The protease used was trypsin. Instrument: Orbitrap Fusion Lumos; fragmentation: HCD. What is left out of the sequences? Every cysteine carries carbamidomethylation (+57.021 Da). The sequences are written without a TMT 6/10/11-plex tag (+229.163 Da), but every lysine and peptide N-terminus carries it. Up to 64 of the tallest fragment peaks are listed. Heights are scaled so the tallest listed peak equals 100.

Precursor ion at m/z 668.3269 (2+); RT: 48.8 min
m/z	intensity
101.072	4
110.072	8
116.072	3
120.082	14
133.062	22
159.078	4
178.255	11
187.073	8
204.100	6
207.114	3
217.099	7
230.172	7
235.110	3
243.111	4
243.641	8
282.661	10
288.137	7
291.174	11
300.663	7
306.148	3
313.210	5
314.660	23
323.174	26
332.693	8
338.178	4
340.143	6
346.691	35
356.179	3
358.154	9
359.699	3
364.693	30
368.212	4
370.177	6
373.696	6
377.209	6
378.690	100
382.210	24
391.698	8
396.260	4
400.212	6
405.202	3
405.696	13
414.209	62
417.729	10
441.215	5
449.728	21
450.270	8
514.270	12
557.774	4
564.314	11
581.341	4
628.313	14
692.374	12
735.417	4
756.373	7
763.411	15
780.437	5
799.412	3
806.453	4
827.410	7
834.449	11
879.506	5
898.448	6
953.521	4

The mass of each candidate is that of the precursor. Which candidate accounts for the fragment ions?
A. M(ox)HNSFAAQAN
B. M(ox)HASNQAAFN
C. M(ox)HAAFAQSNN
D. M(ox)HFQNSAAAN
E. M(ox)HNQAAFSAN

E, peptide M(ox)HNQAAFSAN. Matched b and y fragment ions: 5 for A, 3 for B, 3 for C, 4 for D and 10 for E.

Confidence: 99%
Peak assignments: 101.072 = Q immonium | 110.072 = H immonium | 120.082 = F immonium | 133.062 = y1 | 187.073 = y2-NH3 | 204.100 = y2 | 230.172 = tag ion | 288.137 = internal AFS-H2O | 306.148 = internal AFS | 377.209 = b1 | 405.202 = b5-H2O++ | 405.696 = b5-NH3++ | 414.209 = b5++ | 441.215 = b6-NH3++ | 449.728 = b6++ | 450.270 = b2-CH4SO | 514.270 = b2 | 557.774 = b8-H2O++ | 564.314 = b3-CH4SO | 628.313 = b3 | 692.374 = b4-CH4SO | 756.373 = b4 | 763.411 = b5-CH4SO | 799.412 = a5 | 827.410 = b5 | 834.449 = b6-CH4SO | 898.448 = b6